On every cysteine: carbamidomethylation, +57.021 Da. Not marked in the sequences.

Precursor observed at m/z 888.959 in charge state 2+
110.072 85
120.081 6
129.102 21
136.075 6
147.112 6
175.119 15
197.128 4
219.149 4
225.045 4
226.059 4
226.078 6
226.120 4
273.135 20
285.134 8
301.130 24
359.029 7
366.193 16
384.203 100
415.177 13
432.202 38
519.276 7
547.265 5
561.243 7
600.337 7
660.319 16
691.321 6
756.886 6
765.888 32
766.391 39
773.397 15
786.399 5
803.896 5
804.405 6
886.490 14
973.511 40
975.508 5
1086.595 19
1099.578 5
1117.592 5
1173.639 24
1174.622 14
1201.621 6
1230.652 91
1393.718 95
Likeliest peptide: VFHYGSISLIVEPCR
Confidence in the match: 0.99
From protein: Fructokinase-2 (FRK2, Q42896) | Organism: Solanum lycopersicum | Measured neutral mass: 1775.903 Da
Fragment assignments:
110.072 imm. H
120.081 imm. F
136.075 imm. Y
175.119 y1
219.149 a2
273.135 int. HY-CO
285.134 int. FH
301.130 int. HY
366.193 b3-H2O
384.203 b3
415.177 y3-NH3
432.202 y3
519.276 a4
547.265 b4
561.243 y4
660.319 y5
691.321 b6
756.886 y13-H2O²⁺
765.888 y13²⁺
766.391 y13²⁺ M+1
773.397 y6
786.399 b7-H2O
804.405 b7
886.490 y7
973.511 y8
1086.595 y9
1117.592 b10
1173.639 y10
1230.652 y11
1393.718 y12

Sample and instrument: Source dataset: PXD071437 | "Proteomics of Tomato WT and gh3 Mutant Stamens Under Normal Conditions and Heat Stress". The sample originates from Solanum lycopersicum. Proteins were cut into peptides with trypsin. Tandem mass spectra were obtained on Q Exactive.